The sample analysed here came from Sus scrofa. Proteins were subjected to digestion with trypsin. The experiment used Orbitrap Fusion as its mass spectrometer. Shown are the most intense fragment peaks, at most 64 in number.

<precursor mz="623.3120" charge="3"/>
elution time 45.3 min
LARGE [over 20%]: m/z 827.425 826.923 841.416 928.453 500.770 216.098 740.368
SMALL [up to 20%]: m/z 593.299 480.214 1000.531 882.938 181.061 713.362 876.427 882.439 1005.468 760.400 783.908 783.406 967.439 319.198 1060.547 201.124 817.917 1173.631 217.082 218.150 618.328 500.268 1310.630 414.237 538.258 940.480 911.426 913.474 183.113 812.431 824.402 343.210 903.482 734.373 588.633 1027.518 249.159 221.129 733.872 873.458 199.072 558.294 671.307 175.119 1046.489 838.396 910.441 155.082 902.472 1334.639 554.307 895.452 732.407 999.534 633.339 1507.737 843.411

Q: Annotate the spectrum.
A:
y2+ +AK: 218.15
y3+ +T: 319.20
y4+ +C[Carboxymethyl]: 480.21
y5+ +I: 593.30
y6+ +F: 740.37
y7+ +T: 841.42
y8+ +V: 940.48
y12+: 1310.63
y13++ +R: 733.87
y14++ +V: 783.41
y15++ +S: 826.92
b2+ +SQ: 216.10
b9+: 928.45
b10+ +V: 1027.52
y2-NH3+: 201.12
y15-H2O++: 817.92
y16-NH3++: 882.44
b2-NH3+: 199.07
b9-H2O+: 910.44
b9-NH3+: 911.43
internal PG: 155.08
internal TD: 217.08
internal SVR: 343.21
y13++ 13C: 734.37
y14++ 13C: 783.91
y15++ 13C: 827.43
y16-NH3++ 13C: 882.94

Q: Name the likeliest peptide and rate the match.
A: SQSVRPGTDVTFIC[Carboxymethyl]TAK
Conf.: 99%

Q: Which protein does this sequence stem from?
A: Basement membrane-specific heparan sulfate proteoglycan core protein (A0A481BCW8), residues 1784 to 1800 (shared; other genes: 14).

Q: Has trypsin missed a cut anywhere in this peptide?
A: Zero.

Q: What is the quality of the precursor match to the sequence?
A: Since the calculated m/z is 623.3121, the error works out to -0.2 ppm.

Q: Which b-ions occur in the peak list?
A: b2, b9 and b10.